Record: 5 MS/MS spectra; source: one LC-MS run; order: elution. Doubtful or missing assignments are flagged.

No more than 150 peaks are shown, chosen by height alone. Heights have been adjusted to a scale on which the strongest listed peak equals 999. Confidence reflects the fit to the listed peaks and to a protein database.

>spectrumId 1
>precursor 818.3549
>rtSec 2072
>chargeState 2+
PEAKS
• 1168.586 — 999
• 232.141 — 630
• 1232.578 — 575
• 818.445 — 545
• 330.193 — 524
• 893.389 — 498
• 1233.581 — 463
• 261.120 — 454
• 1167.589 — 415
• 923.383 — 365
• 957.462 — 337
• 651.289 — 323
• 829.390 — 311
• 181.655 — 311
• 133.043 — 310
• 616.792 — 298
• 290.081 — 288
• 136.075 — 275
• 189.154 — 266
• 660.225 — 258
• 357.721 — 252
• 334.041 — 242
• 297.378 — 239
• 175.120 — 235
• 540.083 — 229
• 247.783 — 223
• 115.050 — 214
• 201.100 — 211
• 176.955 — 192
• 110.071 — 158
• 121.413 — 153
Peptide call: not identified
Measured neutral mass: 1634.695 Da

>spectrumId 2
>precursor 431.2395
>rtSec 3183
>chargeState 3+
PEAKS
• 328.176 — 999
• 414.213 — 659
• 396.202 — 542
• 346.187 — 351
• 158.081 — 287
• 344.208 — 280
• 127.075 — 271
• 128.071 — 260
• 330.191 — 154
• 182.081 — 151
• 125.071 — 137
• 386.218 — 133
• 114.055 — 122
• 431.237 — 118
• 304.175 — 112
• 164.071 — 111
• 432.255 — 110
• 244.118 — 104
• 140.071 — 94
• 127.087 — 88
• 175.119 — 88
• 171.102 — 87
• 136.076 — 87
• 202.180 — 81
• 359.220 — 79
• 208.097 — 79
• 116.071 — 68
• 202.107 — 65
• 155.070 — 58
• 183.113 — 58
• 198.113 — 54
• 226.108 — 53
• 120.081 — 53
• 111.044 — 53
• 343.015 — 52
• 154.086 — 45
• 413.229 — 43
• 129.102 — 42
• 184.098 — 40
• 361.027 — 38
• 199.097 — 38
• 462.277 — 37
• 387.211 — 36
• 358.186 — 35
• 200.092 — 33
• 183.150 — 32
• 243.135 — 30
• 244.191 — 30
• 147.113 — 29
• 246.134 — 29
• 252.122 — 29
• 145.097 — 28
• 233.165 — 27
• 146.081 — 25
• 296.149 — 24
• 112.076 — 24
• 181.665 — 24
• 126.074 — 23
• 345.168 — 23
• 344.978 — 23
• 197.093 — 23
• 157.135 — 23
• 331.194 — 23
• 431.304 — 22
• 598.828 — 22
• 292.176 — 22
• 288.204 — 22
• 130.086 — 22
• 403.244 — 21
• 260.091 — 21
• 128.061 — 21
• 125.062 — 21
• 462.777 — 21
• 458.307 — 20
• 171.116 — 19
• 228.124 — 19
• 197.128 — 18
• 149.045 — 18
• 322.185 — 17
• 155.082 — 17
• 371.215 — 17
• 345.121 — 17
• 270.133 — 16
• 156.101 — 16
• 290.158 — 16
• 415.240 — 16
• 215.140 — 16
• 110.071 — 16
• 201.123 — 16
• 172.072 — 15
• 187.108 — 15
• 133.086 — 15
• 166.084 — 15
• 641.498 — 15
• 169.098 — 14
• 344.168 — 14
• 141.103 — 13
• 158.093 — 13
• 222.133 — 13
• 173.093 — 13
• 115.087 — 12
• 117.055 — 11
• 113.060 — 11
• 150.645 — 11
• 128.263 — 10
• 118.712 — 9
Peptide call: unidentified
Measured neutral mass: 1290.697 Da

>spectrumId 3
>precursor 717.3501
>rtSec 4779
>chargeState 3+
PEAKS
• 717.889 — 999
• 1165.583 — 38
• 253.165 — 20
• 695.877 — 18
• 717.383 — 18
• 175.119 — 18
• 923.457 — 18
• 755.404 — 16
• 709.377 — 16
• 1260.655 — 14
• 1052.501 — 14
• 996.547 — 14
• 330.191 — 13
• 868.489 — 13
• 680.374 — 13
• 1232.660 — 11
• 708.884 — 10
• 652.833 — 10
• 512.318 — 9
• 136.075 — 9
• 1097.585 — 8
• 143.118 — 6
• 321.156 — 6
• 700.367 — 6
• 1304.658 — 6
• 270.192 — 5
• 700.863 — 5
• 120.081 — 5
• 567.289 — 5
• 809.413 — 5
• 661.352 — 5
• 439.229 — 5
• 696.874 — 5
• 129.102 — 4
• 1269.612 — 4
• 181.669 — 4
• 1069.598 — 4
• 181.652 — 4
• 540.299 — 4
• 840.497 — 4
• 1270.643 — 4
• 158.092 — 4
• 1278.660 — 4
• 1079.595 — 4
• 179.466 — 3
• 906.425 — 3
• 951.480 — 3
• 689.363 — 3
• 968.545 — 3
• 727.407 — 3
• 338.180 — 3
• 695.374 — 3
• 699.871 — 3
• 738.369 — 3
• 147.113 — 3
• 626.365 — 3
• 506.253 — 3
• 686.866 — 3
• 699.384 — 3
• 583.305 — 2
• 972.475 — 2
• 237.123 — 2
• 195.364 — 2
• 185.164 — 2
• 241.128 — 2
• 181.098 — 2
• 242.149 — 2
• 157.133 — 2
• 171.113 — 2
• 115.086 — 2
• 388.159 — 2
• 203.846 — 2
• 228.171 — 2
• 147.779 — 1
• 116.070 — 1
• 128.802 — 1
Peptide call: unknown
Measured neutral mass: 2149.028 Da

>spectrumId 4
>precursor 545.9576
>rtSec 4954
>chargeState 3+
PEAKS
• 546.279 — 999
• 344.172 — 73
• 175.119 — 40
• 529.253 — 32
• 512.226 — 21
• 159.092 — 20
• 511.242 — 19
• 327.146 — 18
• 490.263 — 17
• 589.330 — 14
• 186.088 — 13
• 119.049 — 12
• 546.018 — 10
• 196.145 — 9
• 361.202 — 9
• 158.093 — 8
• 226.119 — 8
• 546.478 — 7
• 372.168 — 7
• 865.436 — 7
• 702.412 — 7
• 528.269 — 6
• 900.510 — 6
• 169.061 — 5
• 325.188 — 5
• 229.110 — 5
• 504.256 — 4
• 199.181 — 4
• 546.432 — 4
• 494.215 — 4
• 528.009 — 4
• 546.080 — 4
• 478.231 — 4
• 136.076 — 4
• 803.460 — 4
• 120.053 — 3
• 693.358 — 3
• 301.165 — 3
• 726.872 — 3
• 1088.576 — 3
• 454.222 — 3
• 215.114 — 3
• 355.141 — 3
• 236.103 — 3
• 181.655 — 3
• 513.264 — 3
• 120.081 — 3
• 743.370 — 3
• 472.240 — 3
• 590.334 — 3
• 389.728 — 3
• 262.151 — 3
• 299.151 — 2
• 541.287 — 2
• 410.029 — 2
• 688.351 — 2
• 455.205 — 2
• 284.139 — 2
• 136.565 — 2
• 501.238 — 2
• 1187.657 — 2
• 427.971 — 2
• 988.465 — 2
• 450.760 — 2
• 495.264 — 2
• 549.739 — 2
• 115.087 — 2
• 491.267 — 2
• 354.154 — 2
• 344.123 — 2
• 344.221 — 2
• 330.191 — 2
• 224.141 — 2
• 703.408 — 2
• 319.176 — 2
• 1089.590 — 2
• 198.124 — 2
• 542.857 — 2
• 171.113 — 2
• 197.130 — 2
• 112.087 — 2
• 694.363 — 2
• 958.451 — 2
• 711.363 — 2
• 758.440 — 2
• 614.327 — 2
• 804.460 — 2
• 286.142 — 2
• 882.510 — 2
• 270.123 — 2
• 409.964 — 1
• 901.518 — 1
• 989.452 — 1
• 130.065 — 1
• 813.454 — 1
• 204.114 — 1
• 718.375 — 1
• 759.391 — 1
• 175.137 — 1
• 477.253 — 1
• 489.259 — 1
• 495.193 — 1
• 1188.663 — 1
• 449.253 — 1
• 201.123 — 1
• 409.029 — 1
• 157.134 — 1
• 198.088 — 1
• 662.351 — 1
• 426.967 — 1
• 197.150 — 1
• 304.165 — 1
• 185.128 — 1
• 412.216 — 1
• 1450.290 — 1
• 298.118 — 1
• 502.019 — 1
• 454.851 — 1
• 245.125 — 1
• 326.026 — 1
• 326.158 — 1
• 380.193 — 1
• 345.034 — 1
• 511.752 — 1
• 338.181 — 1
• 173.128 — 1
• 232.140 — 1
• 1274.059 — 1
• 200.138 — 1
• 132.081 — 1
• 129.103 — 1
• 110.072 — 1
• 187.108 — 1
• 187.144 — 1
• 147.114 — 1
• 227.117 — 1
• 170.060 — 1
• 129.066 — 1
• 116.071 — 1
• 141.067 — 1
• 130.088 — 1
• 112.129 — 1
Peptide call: no reliable match
Measured neutral mass: 1634.851 Da

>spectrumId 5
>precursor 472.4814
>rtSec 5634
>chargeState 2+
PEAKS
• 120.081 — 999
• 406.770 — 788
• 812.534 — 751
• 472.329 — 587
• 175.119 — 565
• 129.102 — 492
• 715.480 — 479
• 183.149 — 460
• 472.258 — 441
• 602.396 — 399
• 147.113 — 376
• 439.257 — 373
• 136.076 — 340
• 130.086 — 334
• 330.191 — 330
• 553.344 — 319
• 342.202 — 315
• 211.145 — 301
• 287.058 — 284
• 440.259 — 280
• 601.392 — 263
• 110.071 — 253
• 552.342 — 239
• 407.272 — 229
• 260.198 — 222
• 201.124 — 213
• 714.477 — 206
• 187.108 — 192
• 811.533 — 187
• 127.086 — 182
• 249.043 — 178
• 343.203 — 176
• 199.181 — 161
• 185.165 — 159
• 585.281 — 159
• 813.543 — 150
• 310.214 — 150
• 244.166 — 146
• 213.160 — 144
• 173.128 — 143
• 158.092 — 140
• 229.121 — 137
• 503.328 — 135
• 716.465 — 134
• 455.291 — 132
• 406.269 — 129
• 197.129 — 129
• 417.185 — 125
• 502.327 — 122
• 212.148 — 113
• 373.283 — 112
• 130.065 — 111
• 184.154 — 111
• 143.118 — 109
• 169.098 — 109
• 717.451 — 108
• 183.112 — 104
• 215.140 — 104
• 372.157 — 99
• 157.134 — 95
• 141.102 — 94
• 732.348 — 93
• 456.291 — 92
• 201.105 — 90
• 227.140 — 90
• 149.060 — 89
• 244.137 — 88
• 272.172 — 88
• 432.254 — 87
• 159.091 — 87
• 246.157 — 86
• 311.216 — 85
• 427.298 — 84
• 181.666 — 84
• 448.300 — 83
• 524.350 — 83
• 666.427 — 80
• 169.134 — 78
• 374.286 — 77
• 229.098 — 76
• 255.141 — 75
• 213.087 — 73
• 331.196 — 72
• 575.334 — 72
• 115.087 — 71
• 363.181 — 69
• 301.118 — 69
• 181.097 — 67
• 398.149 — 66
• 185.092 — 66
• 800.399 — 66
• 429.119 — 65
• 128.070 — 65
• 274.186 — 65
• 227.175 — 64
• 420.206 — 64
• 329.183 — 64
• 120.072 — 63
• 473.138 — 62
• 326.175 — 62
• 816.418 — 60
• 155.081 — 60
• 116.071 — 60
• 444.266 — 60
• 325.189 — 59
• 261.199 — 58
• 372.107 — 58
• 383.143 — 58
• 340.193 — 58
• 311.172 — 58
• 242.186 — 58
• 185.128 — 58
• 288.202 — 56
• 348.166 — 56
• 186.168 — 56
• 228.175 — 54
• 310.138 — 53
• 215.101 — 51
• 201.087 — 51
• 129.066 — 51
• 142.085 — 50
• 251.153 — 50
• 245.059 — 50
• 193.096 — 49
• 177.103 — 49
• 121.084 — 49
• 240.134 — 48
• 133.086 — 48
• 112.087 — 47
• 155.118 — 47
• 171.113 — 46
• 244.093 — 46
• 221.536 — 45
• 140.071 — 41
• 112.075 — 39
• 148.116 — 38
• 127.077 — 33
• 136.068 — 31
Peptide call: not identified
Measured neutral mass: 942.948 Da
Seems to contain ions of: MPLVEIIK/2 at m/z 471.79, with y1 147.113, y2 260.198, y3 373.283, y4 502.327, y5 601.392, y6 714.477, y7 811.533

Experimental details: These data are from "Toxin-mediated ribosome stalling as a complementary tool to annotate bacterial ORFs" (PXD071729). The sample was taken from Mycobacterium tuberculosis H37Rv. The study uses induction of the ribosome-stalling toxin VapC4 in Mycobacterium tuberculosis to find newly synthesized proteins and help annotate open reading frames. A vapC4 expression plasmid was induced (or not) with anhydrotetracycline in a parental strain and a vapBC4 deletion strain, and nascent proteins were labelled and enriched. The proteins underwent trypsin digestion. Instrument | Orbitrap Eclipse.